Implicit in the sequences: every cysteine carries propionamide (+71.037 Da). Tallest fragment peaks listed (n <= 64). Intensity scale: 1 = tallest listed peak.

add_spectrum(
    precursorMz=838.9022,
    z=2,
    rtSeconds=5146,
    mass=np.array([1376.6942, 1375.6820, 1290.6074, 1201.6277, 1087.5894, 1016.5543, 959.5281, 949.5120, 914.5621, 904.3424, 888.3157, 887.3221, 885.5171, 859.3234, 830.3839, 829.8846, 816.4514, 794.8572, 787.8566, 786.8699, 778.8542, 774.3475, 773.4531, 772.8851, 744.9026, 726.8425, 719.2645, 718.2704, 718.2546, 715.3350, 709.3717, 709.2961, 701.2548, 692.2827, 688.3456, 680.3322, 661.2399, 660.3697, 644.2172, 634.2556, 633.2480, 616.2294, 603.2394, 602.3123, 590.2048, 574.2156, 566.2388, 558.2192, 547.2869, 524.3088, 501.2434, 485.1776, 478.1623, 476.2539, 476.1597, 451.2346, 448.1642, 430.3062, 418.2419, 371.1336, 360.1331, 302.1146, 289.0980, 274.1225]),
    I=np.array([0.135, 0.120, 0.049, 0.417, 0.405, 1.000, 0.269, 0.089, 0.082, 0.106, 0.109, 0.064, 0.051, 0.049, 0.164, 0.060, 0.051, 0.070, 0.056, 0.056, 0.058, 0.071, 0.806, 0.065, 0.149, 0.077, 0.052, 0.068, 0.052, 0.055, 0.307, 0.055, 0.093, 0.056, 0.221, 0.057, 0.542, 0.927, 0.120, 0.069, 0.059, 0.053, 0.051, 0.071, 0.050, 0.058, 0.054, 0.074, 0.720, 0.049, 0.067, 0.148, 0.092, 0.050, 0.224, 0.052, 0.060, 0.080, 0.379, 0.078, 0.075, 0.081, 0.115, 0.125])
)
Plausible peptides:
* DWCNAGWLLEGSVR - high
Modifications: only the fixed ones
Chemical formula: C74H109N21O22S
Mass error: +7.3 ppm
Explained intensity: 72%
Cleavages seen: 9 of 13
Protein: Hyaluronan and proteoglycan link protein 2 (HAPLN2, Q9GZV7)
Position in protein: 192-205
Neutral mass: 1675.790 Da
Cleavage: one end was not made by the enzyme
Order taken from the database: D1-W2, G11-R14
Assignments:
| m/z | ion |
|---|---|
| 418.2419 | y4 |
| 547.2869 | y5 |
| 660.3697 | y6 |
| 773.4531 | y7 |
| 959.5281 | y8 |
| 1016.5543 | y9 |
| 1087.5894 | y10 |
| 1201.6277 | y11 |
| 1375.6820 | y12 |
| 688.3456 | y12^2 |
| 302.1146 | b2 |
| 476.1597 | b3 |
| 590.2048 | b4 |
| 661.2399 | b5 |
| 718.2546 | b6 |
| 904.3424 | b7 |
| 644.2172 | b5-NH3 |
| 887.3221 | b7-NH3 |
| 274.1225 | a2 |
| 448.1642 | a3 |
| 633.2480 | a5 |
| 829.8846 | precursor-H2O^2 |
| 830.3839 | precursor-NH3^2 |
| 289.0980 | int. CN |
| 360.1331 | int. CNA |
| 1376.6942 | y12 iso1 |

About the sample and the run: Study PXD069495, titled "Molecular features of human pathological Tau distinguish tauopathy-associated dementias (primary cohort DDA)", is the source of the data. The sample under study is from Homo sapiens. Sample conditions: material: cerebral cortex; clinical group: Alzheimer disease; extract: sarkosyl-insoluble fraction. Proteins were subjected to digestion with trypsin. Data were collected on timsTOF Pro.